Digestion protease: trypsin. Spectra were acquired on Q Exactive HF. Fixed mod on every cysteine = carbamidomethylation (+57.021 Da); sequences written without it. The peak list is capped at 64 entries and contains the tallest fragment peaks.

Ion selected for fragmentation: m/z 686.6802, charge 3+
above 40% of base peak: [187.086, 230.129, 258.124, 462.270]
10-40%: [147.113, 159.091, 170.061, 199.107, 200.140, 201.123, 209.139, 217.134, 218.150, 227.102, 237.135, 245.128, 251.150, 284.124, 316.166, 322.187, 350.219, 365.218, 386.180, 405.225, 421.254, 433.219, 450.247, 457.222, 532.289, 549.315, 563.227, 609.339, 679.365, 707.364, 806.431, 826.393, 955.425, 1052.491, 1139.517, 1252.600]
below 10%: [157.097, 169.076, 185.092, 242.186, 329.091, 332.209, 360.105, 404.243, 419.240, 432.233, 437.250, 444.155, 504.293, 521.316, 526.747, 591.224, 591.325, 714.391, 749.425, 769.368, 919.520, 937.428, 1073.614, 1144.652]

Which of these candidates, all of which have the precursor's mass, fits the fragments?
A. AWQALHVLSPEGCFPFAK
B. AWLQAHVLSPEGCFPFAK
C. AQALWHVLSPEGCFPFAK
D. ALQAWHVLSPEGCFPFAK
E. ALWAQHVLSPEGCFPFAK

A, i.e. AWQALHVLSPEGCFPFAK.

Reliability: very high, 99%
Explained peaks:
462.270 → y_4
230.129 → a_2
258.124 → b_2
826.393 → y_7
1052.491 → y_9
322.187 → internal ALH
159.091 → imm W
217.134 → internal FP-CO
218.150 → y_2
245.128 → internal FP
316.166 → internal PFA
707.364 → b_6
199.107 → internal PE-CO
806.431 → b_7
237.135 → internal HV
609.339 → y_5
200.140 → y_2-H2O
386.180 → b_3
251.150 → internal LH
955.425 → y_8
1139.517 → y_10
147.113 → y_1
227.102 → internal PE
457.222 → b_4
365.218 → y_3
421.254 → internal ALHV
350.219 → internal LHV
209.139 → internal HV-CO
1252.600 → y_11
450.247 → internal QALH
284.124 → internal PEG
679.365 → a_6
201.123 → y_2-NH3
919.520 → b_8
185.092 → internal SP
769.368 → y_6
591.224 → internal PEGCF
937.428 → y_8-H2O
526.747 → y_9++
157.097 → internal SP-CO
444.155 → internal PEGC
437.250 → internal HVLS